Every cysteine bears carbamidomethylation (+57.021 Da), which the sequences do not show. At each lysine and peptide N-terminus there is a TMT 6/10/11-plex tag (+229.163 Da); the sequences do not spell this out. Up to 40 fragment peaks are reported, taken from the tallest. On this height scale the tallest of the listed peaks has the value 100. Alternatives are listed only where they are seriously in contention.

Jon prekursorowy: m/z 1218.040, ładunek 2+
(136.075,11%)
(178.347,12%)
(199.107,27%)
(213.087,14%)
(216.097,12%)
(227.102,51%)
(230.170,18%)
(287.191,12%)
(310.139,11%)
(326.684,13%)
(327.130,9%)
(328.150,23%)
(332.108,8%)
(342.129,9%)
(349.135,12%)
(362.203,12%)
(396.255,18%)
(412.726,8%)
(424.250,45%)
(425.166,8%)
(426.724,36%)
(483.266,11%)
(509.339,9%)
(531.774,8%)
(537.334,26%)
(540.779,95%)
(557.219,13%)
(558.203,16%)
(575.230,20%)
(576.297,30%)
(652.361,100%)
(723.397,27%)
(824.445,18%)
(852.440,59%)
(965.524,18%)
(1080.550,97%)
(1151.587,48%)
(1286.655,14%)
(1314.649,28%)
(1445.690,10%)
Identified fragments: 349.135 = y3+, 575.230 = y5+, 287.191 = b1+, 424.250 = b2+, 537.334 = b3+, 652.361 = b4+, 723.397 = b5+, 852.440 = b6+, 965.524 = b7+, 1080.550 = b8+, 1151.587 = b9+, 1314.649 = b10+, 1445.690 = b11+, 332.108 = y3-NH3+, 557.219 = y5-H2O+, 558.203 = y5-NH3+, 396.255 = a2+, 509.339 = a3+, 824.445 = a6+, 1286.655 = a10+, 199.107 = int(PE-CO), 213.087 = int(DP), 216.097 = int(TN), 227.102 = int(PE), 310.139 = int(PET-H2O), 328.150 = int(PET), 342.129 = int(DPE), 136.075 = Y immonium, 230.170 = whole tag
Top hit: GHLDAELDAYMAQTDPETND
Chance of being right: 0.99
Competing matches: none
Mods: only the fixed ones | Monoisotopic mass: 2434.0797 Da | Intensity explained: 76% | Bond coverage: 13 of 19 | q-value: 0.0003 | Residues whose order the peaks leave open: A12-D15, P16-E17, T18-D20

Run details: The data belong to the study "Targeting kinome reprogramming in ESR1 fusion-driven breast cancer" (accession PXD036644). Species in the dataset: Homo sapiens and Mus musculus. Sample details: material: patient-derived xenograft tumor; clinical group: ER-positive breast cancer; fraction: 05. The digest was prepared with trypsin. MS instrument: LTQ Orbitrap | fragmentation: HCD.